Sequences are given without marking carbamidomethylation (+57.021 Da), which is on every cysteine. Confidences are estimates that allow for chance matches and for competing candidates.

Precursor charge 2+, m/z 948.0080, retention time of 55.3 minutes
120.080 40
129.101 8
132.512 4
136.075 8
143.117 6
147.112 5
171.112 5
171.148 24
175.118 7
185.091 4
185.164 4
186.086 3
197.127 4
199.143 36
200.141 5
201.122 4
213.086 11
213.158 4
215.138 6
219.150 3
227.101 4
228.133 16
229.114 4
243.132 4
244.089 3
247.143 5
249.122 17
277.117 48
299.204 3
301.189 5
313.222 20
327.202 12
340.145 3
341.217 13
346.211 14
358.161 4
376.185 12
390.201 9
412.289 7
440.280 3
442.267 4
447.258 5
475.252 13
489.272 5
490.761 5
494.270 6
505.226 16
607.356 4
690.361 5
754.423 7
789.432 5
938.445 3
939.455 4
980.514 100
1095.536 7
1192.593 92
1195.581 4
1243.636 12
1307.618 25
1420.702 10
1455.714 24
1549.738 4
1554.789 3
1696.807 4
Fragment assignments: 147.112 [y1] | 690.361 [y6] | 789.432 [y7] | 1243.636 [y11] | 1455.714 [y13] | 1554.789 [y14] | 171.112 [b2] | 228.133 [b3] | 341.217 [b4] | 440.280 [b5] | 129.101 [y1-H2O] | 143.117 [a2] | 200.141 [a3] | 313.222 [a4] | 412.289 [a5]
Top candidate: LGGIVPDPDEIVTALEEK, probability 0.90
Modified residues: none | Molecular formula: C84H139N19O30 | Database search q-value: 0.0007 | Stretches of unproven order: L1-G2, P6-D7, P8-I11, T13-E17

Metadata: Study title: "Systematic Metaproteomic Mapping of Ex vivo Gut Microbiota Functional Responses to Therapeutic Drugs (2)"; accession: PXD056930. Ex vivo fecal microbiota cultured with drugs; proteins trypsin-digested; label-free nanoLC-MS/MS on C18 tip column, 1 h gradient, Orbitrap Exploris 480, DDA top-15 HCD. Sample conditions: organism: human gut metagenome; material: feces (ex vivo cultured gut microbiota). Peptides were produced with trypsin as the protease. Fragmentation was carried out by HCD, with Orbitrap Exploris 480 as the instrument.